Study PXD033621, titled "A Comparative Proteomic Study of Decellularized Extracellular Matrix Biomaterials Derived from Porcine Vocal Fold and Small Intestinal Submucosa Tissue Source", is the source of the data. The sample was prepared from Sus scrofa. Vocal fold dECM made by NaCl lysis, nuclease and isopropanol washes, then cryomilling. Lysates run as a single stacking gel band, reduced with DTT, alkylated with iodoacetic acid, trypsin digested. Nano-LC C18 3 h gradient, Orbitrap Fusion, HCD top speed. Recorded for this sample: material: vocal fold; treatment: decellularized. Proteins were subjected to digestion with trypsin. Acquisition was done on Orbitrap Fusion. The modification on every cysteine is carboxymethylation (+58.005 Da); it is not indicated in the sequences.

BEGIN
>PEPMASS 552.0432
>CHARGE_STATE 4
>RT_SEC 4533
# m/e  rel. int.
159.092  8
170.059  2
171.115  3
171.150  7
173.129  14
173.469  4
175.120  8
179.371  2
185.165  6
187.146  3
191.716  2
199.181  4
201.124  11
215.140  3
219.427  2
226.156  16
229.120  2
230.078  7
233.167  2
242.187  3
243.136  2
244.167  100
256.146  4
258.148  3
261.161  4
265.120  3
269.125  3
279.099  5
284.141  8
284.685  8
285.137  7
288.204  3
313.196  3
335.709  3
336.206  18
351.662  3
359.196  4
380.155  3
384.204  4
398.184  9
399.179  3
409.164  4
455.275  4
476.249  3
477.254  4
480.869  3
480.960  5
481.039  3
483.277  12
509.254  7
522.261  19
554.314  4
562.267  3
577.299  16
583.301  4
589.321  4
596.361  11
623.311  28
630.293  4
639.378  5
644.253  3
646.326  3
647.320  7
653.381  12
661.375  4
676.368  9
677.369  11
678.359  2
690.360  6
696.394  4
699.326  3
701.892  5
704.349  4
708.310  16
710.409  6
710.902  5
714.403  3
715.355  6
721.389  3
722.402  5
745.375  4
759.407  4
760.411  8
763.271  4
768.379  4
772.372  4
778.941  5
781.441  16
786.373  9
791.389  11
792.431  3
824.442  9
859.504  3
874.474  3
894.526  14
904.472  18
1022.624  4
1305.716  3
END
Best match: VVHFLGQIKPWNYTYDPK
Estimated confidence: 99%
Alternative assignments: nothing close
Calculated mass: 2204.1419 Da
Matched intensity: 50%
Backbone bonds with an ion: 12 of 17
Measured neutral mass: 2204.144 Da
Order taken from the database: V1-H3, P10-N12, P17-K18
Peak labels: 159.092 immonium W, 171.115 internal LG, 171.150 a2, 226.156 y2-H2O, 233.167 internal FL-CO, 242.187 internal IK, 244.167 y2, 256.146 internal PW-CO, 261.161 internal FL, 265.120 internal YT, 279.099 internal YD, 284.141 internal PW, 285.137 internal HF, 336.206 b3, 359.196 y3, 384.204 internal VHF, 398.184 internal PWN, 483.277 b4, 522.261 y4, 596.361 b5, 623.311 y5, 647.320 y10-H2O++, 653.381 b6, 701.892 b12-NH3++, 710.409 b12++, 781.441 b7, 786.373 y6, 894.526 b8, 1022.624 b9